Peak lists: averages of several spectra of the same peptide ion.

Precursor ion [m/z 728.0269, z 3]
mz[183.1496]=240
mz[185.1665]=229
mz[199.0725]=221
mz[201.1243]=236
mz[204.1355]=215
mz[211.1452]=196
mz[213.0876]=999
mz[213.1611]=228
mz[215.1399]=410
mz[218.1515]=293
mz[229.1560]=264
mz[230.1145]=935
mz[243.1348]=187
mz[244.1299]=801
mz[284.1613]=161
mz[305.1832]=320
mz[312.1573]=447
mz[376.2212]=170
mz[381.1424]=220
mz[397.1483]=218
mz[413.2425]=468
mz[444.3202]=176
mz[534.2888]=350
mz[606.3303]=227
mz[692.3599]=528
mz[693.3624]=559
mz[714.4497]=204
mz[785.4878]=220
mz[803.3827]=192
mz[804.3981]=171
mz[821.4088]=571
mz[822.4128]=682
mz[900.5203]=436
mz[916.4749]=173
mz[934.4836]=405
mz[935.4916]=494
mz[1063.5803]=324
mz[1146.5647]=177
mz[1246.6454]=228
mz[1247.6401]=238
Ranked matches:
1. ENNGYALEDLYDANGVLIAK, 90%
Mods: none; Chemical formula: C96H148N24O34; Calculated monoisotopic mass: 2181.0590 Da; Matched intensity: 15%; Cleavages seen: 6 of 19; Stretches of unproven order: E1-L10, N14-V16, A19-K20
Ions assigned:
mz[183.1496]=240 <?>
mz[185.1665]=229 <?>
mz[199.0725]=221 <?>
mz[201.1243]=236 <y2-NH3>
mz[204.1355]=215 <?>
mz[211.1452]=196 <?>
mz[213.0876]=999 <?>
mz[213.1611]=228 <?>
mz[215.1399]=410 <?>
mz[218.1515]=293 <y2>
mz[229.1560]=264 <?>
mz[230.1145]=935 <?>
mz[243.1348]=187 <?>
mz[244.1299]=801 <?>
mz[284.1613]=161 <?>
mz[305.1832]=320 <?>
mz[312.1573]=447 <?>
mz[376.2212]=170 <?>
mz[381.1424]=220 <?>
mz[397.1483]=218 <b4-H2O>
mz[413.2425]=468 <?>
mz[444.3202]=176 <y4>
mz[534.2888]=350 <?>
mz[606.3303]=227 <?>
mz[692.3599]=528 <?>
mz[693.3624]=559 <?>
mz[714.4497]=204 <y7>
mz[785.4878]=220 <y8>
mz[803.3827]=192 <?>
mz[804.3981]=171 <?>
mz[821.4088]=571 <?>
mz[822.4128]=682 <?>
mz[900.5203]=436 <y9>
mz[916.4749]=173 <?>
mz[934.4836]=405 <?>
mz[935.4916]=494 <?>
mz[1063.5803]=324 <y10>
mz[1146.5647]=177 <?>
mz[1246.6454]=228 <?>
mz[1247.6401]=238 <?>

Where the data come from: The biological source of the sample is Escherichia coli. The data were collected using HCD fragmentation.